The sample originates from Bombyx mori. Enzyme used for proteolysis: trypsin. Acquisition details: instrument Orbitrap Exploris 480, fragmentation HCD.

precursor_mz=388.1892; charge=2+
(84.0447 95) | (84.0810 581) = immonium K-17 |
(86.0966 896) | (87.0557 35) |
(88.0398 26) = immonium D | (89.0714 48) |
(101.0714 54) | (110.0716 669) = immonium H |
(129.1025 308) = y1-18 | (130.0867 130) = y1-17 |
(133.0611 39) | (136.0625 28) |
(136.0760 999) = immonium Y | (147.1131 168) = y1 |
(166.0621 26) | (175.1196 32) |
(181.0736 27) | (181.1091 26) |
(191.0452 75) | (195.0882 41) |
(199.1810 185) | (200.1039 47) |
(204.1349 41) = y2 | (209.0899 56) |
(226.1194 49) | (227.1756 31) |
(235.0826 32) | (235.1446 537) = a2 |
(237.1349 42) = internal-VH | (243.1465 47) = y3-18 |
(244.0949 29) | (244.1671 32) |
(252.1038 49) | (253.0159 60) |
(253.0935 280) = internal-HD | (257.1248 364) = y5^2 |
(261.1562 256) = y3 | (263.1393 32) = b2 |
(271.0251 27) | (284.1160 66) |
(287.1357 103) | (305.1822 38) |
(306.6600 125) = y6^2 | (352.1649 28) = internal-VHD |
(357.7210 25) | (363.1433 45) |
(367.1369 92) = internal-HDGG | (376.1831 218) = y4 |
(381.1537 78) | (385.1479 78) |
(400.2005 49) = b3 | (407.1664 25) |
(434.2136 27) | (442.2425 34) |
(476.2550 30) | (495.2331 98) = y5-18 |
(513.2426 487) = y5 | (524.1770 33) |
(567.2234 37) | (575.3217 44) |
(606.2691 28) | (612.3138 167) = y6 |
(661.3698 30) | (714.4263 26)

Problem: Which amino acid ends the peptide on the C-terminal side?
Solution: Lysine (K)

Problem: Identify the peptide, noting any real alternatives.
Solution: YVHDGGK (99%)

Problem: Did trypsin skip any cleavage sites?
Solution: No.

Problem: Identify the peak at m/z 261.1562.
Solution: The peak at m/z 261.1562 is assigned to y3, which represents the last 3 residues (GGK), charge 1+.